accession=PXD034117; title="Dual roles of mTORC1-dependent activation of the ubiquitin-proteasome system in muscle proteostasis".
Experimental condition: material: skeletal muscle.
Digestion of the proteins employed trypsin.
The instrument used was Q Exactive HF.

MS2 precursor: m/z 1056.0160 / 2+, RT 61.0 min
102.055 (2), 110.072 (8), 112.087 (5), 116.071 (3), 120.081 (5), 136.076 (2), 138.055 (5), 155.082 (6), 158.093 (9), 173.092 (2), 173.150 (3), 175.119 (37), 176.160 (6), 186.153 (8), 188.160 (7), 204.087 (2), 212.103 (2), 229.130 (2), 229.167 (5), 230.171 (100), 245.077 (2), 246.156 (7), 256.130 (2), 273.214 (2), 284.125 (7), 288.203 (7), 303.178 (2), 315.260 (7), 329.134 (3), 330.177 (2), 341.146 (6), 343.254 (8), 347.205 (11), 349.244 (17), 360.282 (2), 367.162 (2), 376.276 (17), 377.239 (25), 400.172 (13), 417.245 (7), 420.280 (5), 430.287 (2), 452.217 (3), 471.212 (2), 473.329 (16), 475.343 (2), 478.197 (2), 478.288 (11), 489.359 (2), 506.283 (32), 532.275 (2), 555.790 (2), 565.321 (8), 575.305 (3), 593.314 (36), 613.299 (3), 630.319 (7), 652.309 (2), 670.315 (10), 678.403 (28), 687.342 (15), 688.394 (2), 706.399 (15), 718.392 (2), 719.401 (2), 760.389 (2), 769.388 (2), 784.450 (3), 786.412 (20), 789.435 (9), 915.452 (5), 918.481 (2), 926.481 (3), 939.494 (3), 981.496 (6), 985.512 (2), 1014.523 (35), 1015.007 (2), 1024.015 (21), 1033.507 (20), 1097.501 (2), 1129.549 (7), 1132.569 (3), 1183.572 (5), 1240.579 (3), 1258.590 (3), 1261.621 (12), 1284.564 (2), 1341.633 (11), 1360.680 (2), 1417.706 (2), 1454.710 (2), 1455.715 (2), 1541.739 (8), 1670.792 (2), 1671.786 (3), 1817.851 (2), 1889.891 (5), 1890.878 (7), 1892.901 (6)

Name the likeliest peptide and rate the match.
(+229.16)-FESIM(+15.99)EDVEVGPGETAR
Confidence: 99%

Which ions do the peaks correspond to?
y1 = 175.12, y2 = 246.16, y3 = 347.21, y6 = 630.32, y7 = 687.34, y8 = 786.41, y9 = 915.45, y10 = 1014.52, y11 = 1129.55, y12 = 1258.59, b1 = 377.24, b2 = 506.28, b3 = 593.31, b4 = 706.40, b7 = 1097.50, y1-NH3 = 158.09, y2-NH3 = 229.13, y3-NH3 = 330.18, y6-NH3 = 613.30, y7-NH3 = 670.32, y8-NH3 = 769.39, y12-H2O = 1240.58, y13-CH4SO = 1341.63, y14-CH4SO = 1454.71, y15-CH4SO = 1541.74, y16-CH4SO = 1670.79, b3-H2O = 575.31, b4-H2O = 688.39, b5-CH4SO = 789.44, b6-CH4SO = 918.48, b7-CH4SO = 1033.51, b8-CH4SO = 1132.57, b9-CH4SO = 1261.62, b10-CH4SO = 1360.68, b11-CH4SO = 1417.71, a1 = 349.24, a2 = 478.29, a3 = 565.32, a4 = 678.40, precursor-CH4SO^2 = 1024.02, GP internal = 155.08, TA internal = 173.09, GPG internal = 212.10, ED internal = 245.08, PGE internal = 284.13, GPGE internal = 341.15, immonium E = 102.06, immonium R-NH3 = 112.09, immonium F = 120.08, cleaved tag = 230.17, y14-CH4SO+i = 1455.72, y16-CH4SO+i = 1671.79

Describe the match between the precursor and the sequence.
Expected m/z 1056.0118; deviation +3.9 ppm.

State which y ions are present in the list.
y1, y2, y3, y6, y7, y8, y9, y10, y11 and y12.

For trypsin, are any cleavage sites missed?
Missed sites: 0.

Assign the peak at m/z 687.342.
m/z 687.342 is identified as y7, representing the last 7 residues (GPGETAR), charge 1+.